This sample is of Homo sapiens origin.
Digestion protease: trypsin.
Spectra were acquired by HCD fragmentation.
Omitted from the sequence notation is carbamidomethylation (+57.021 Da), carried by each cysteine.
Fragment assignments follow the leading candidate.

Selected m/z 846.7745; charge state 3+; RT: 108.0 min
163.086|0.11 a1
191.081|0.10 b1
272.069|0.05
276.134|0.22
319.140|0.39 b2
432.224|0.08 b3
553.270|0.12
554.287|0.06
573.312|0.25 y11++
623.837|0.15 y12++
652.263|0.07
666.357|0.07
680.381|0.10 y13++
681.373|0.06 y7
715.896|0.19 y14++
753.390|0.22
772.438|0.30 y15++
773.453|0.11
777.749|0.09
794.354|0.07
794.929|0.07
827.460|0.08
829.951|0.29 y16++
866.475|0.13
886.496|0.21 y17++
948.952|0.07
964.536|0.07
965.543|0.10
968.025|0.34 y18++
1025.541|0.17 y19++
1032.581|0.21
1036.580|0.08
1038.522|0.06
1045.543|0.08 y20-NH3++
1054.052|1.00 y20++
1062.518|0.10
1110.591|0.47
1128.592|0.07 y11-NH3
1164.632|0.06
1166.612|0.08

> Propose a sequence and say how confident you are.
(+43.01)-FQIGDYLDIAITPPNRAPPPSGR [99%]

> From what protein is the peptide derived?
Histone deacetylase complex subunit SAP18 (SAP18, O00422), residues 127 to 149.

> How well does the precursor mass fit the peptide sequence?
With a calculated m/z of 846.7748, the error comes to -0.4 ppm.

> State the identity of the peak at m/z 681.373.
m/z 681.373 is due to y7, that is, the last 7 residues (APPPSGR), charge 1+.